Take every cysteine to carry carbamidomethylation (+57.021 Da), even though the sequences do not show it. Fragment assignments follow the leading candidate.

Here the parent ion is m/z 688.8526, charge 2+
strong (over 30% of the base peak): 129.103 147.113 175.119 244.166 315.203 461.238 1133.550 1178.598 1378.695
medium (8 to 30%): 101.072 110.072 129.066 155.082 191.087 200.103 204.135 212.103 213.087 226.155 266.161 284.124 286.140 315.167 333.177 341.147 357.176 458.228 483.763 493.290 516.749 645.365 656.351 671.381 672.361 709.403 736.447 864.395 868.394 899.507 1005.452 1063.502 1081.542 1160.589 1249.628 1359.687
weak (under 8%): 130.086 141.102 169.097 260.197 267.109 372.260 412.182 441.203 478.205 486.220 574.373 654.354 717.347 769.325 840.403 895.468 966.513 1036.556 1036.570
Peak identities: 147.113 = y1; 244.166 = y2; 372.260 = y3; 736.447 = y7; 899.507 = y8; 1036.570 = y9; 212.103 = b2; 341.147 = b3; 478.205 = b4; 769.325 = b7; 868.394 = b8; 1005.452 = b9; 1133.550 = b10; 129.103 = y1-H2O; 130.086 = y1-NH3; 226.155 = y2-H2O; 840.403 = a8; 110.072 = Imm-H
Candidate: PNEHYAGVHKPK (0.90)
Mods: none
Molecular formula: C62H93N19O17
Monoisotopic mass: 1375.6997 Da
Precursor mass error: -6.6 ppm
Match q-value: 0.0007
Observed mass: 1375.691 Da

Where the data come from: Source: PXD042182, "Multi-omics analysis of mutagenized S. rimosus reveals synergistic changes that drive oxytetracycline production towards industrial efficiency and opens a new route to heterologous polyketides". The sample comes from Streptomyces rimosus subsp. rimosus. The sample: material: cells. The protease here was trypsin. Instrument for these spectra: Q Exactive HF. Fragment m/z values are singly charged equivalents where a charge could be assigned, and as recorded otherwise.